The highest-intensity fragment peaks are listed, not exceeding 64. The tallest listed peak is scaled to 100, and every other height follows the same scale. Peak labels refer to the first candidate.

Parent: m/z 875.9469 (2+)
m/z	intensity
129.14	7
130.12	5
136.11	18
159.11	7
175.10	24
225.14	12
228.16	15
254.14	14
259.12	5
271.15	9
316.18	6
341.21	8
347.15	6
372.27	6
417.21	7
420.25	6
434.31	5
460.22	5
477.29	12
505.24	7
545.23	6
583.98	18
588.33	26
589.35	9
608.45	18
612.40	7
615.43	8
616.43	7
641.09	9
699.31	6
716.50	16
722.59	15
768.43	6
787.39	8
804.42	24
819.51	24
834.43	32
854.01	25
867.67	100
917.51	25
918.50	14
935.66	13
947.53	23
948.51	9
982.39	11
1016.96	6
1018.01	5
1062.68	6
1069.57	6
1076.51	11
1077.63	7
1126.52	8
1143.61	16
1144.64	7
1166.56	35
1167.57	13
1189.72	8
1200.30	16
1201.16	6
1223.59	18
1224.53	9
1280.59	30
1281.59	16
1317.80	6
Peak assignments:
immonium Y	136.11
y_1	175.10
b_2-NH3	254.14
y_2-NH3	259.12
b_2	271.15
y_3	347.15
b_3-NH3	417.21
b_3	434.31
y_4-NH3	477.29
b_4-NH3	545.23
y_5	608.45
b_6-NH3	787.39
b_6	804.42
y_7	834.43
b_7	917.51
b_7 13C	918.50
y_8	947.53
y_8 13C	948.51
y_9	1076.51
y_9 13C	1077.63
b_9-NH3	1126.52
b_9	1143.61
b_9 13C	1144.64
y_10	1189.72
y_11	1317.80
Proposed peptide: NRYQLEIPENFATR - firm, 99%
Modifications: none | Formula: C77H119N23O24 | Monoisotopic mass: 1749.8798 Da | Explained intensity: 37% | Cleavages seen: 9 of 13 | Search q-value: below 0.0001

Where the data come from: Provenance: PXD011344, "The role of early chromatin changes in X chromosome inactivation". The analysed material came from Mus musculus. Digestion enzyme: trypsin. Note that the data were acquired on Orbitrap Fusion with HCD fragmentation. Fragments were measured at unit resolution, so match them within 0.5 m/z.